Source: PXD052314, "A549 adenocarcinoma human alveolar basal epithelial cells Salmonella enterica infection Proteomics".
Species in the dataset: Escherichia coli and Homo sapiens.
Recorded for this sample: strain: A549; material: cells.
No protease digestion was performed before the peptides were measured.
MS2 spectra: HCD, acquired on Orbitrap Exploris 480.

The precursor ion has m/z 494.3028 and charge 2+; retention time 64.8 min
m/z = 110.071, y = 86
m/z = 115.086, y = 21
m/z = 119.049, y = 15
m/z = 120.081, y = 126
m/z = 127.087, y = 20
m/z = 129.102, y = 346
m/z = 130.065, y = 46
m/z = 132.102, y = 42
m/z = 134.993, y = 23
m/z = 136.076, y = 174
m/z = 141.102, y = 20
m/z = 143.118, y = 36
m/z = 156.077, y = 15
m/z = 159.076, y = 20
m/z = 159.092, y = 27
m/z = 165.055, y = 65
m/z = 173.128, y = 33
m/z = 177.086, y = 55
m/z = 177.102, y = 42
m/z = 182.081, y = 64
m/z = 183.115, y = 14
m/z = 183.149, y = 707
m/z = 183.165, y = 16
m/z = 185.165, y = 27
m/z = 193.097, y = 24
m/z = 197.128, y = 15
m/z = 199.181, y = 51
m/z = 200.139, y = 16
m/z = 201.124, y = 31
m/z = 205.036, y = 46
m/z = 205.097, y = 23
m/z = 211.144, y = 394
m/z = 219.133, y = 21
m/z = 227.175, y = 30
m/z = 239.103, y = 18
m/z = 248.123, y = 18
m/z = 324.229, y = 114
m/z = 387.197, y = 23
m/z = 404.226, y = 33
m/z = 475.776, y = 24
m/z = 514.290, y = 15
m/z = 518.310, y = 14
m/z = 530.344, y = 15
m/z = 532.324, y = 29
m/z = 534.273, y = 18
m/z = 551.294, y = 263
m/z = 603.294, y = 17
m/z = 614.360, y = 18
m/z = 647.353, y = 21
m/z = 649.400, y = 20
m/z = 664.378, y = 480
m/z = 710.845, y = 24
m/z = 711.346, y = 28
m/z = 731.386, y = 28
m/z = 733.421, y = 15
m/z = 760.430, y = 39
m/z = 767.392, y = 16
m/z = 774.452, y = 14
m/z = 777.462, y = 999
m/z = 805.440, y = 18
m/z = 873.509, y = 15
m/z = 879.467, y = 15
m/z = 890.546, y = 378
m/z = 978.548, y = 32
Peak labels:
248.123  y2 +TQ
404.226  y3 +R
551.294  y4 +F
664.378  y5 +L
777.462  y6 +L
890.546  y7 +L
211.144  b2 +PL
324.229  b3 +L
387.197  y3-17
647.353  y5-17
760.430  y6-17
183.149  a2
199.181  internal LL-28
227.175  internal LL
518.310  internal LFRT
530.344  internal LLFR
120.081  F immonium
Putative peptide: PLLLFRTQ, probability 99%
PTMs: none | Calculated monoisotopic mass: 986.5913 Da | Precursor error: -0.3 ppm | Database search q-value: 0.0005 | Protein: D-3-phosphoglycerate dehydrogenase (PHGDH, O43175) | Position in protein: 464-471 | Protein's organism: Homo sapiens | Precursor neutral mass: 986.591 Da | Residues the ladder does not order: T7-Q8